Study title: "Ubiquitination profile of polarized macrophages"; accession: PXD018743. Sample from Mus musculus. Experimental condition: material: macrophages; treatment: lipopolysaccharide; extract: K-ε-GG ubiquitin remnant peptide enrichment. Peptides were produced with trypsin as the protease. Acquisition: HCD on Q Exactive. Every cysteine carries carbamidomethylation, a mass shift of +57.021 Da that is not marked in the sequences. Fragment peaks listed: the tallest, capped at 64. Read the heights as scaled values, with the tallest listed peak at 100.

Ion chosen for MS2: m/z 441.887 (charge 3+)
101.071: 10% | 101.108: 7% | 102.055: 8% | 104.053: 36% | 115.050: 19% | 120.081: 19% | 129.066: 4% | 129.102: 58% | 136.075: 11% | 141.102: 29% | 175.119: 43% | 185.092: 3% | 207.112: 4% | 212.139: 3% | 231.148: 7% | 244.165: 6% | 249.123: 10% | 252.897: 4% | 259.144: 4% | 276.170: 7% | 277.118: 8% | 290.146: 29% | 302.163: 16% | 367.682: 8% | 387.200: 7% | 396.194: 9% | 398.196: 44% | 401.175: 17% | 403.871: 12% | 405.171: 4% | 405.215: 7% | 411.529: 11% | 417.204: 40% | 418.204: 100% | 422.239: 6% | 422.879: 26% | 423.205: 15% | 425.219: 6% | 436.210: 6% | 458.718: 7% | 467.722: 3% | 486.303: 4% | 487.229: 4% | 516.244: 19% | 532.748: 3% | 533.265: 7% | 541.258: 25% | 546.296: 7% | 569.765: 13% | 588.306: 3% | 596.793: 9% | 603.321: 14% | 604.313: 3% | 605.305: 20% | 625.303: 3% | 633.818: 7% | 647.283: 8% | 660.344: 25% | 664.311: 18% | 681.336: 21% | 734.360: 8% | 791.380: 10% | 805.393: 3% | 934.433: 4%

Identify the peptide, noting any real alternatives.
KFEQMK[GG]QDR
Posterior probability: 0.99

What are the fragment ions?
y1 175.12; y2 290.15; y3 418.20; y4 660.34; y5 791.38; y5++ 396.19; b2 276.17; b3 405.22; b4 533.27; b5 664.31; y3-NH3 401.18; b2-NH3 259.14; b3-H2O 387.20; b4-NH3 516.24; b5-NH3 647.28; a1 101.11; precursor-NH3+++ 436.21; internal-FE-CO 249.12; internal-FE 277.12; immonium Q 101.07; immonium E 102.06; immonium M 104.05; immonium F 120.08

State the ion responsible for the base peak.
Peak m/z 418.204 -> y3: the last 3 residues (QDR), charge 1+.

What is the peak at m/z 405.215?
m/z 405.215, ion b3, the first 3 residues (KFE), charge 1+.

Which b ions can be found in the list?
b2, b3, b4 and b5.